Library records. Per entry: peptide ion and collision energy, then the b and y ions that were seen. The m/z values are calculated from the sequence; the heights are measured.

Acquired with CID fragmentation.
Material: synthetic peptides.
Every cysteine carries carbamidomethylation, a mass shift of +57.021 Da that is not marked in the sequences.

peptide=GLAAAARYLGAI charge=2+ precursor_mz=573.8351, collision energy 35
171.113 1 b2
203.139 3 y2
242.150 4 b3
260.160 12 y3
313.187 3 b4
373.245 3 y4
384.224 5 b5
444.259 2 b9²⁺
455.261 4 b6
472.769 16 b10²⁺
488.782 7 y10²⁺
508.288 100 b11²⁺
536.308 6 y5
545.324 3 y11²⁺
611.362 7 b7
692.409 7 y6
763.446 14 y7
774.426 7 b8
834.483 10 y8
887.510 54 b9
905.520 4 y9
944.531 12 b10
976.557 4 y10
1015.568 14 b11

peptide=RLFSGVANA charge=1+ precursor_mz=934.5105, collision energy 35
270.192 3 b2
417.261 5 b3
431.225 1 y5
504.293 12 b4
518.257 5 y6
561.314 11 b5
660.383 9 b6
665.325 1 y7
731.420 37 b7
778.409 2 y8
845.463 100 b8

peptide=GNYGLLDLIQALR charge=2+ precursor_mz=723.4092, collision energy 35
288.203 18 y2
335.135 4 b3
357.237 4 y6²⁺
359.240 52 y3
392.156 5 b4
471.293 5 y8²⁺
487.299 96 y4
505.241 23 b5
556.345 5 y10²⁺
600.383 75 y5
618.325 23 b6
637.877 30 y11²⁺
694.898 100 y12²⁺
713.467 93 y6
733.352 6 b7
828.494 94 y7
846.436 29 b8
941.578 88 y8
959.520 55 b9
1054.662 8 y9
1087.578 34 b10
1111.683 26 y10
1158.615 11 b11
1271.699 44 b12

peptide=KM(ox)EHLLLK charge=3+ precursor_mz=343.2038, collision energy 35
147.113 26 y1
243.686 54 y4²⁺
260.197 29 y2
271.623 37 b4²⁺
312.216 11 y5²⁺
328.165 49 b5²⁺
373.281 74 y3
376.737 26 y6²⁺
384.707 54 b6²⁺
441.249 77 b7²⁺
450.255 100 y7²⁺
486.365 51 y4
542.239 29 b4
655.323 6 b5

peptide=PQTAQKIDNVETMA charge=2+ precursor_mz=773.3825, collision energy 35
221.095 2 y2
226.119 4 b2
322.143 6 y3
327.166 8 b3
398.203 8 b4
441.738 3 b8²⁺
451.186 8 y4
526.262 30 b5
548.293 6 b10²⁺
550.254 3 y5
574.784 3 y10²⁺
610.303 3 y11²⁺
612.815 25 b11²⁺
654.357 100 b6
660.827 2 y12²⁺
663.338 66 b12²⁺
664.297 16 y6
724.856 8 y13²⁺
728.859 90 b13²⁺
767.441 2 b7
882.468 30 b8
892.408 4 y8
996.511 14 b9
1020.503 11 y9
1095.579 53 b10
1148.562 7 y10
1219.599 5 y11
1224.622 34 b11
1320.646 18 y12
1325.670 8 b12

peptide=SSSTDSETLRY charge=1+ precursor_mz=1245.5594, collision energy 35
451.266 2 y3
552.314 14 y4
681.357 2 y5
768.389 100 y6
795.300 1 b8
883.416 3 y7
984.463 1 y8
1064.485 20 b10
1071.495 4 y9

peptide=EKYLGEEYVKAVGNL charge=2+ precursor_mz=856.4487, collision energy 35
303.166 3 y3
350.721 1 y7²⁺
402.235 7 y4
421.208 11 b3
425.203 2 b7²⁺
473.272 9 y5
496.774 3 y9²⁺
506.735 1 b8²⁺
534.292 40 b4
556.269 2 b9²⁺
561.295 4 y10²⁺
591.314 11 b5
601.367 47 y6
620.316 4 b10²⁺
646.348 7 y12²⁺
655.835 18 b11²⁺
700.435 24 y7
705.369 100 b12²⁺
720.356 33 b6
727.880 3 y13²⁺
733.880 22 b13²⁺
790.901 61 b14²⁺
791.927 47 y14²⁺
849.399 4 b7
863.499 11 y8
992.541 34 y9
1012.462 20 b8
1111.531 61 b9
1121.584 17 y10
1178.605 78 y11
1239.626 26 b10
1291.689 44 y12
1310.663 14 b11
1409.731 29 b12
1466.753 16 b13